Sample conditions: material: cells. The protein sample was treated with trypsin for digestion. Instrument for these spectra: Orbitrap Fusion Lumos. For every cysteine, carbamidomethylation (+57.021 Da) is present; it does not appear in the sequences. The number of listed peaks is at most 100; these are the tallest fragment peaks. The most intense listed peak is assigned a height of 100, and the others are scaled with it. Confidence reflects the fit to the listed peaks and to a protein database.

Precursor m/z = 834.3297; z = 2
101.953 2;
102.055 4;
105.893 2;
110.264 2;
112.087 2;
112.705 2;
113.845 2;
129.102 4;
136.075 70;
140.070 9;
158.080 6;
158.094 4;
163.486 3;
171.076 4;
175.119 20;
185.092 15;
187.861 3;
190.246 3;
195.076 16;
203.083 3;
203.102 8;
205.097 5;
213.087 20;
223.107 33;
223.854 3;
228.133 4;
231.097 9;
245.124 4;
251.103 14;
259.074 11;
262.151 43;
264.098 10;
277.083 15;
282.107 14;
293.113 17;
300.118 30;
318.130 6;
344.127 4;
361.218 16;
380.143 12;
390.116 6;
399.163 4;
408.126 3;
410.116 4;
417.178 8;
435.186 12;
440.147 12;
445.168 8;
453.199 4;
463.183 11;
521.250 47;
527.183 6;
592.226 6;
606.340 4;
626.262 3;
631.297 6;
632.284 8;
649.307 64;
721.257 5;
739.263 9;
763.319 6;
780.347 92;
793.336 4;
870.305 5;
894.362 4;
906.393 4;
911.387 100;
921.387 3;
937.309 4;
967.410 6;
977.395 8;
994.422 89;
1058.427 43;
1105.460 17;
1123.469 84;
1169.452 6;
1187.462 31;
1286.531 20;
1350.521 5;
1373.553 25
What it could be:
1. ETSYEM[+15.9949]MMQCVSR (secure)
Modified residues: oxidation on M6; Chemical formula: C65H106N18O25S4; Calculated monoisotopic mass: 1666.6459 Da; Error: -0.7 ppm; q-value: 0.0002; Neutral mass: 1666.645 Da; Residues the ladder does not order: E1-T2
Assigned peaks: y7 (911.387); y6 (780.347); y8-CH4SO (994.422); y9-CH4SO (1123.469); imm. Y (136.075); y5 (649.307); y4 (521.250); y2 (262.151); y8 (1058.427); int. SY-CO (223.107); y9 (1187.462); b3-H2O (300.118); y11-CH4SO (1373.553); b2-H2O (213.087); y10-CH4SO (1286.531); y1 (175.119); int. YE (293.113); y3 (361.218); int. EM[+15.9949] (277.083); int. SY (251.103); int. SYE (380.143); int. YEM[+15.9949] (440.147); b4-H2O (463.183); int. EM[+15.9949]-H2O (259.074); b6-H2O (739.263); b2 (231.097); a2 (203.102); y5-NH3 (632.284); b5-H2O (592.226); int. EM[+15.9949]M-H2O (390.116); b3 (318.130); y9-H2O (1169.452); y5-H2O (631.297); int. SYEM[+15.9949] (527.183); y6-NH3 (763.319); b7-H2O (870.305); y10 (1350.521); y7-NH3 (894.362); a1 (102.055); y2-NH3 (245.124); y1-NH3 (158.094); int. EM[+15.9949]M (408.126); imm. R-NH3 (112.087)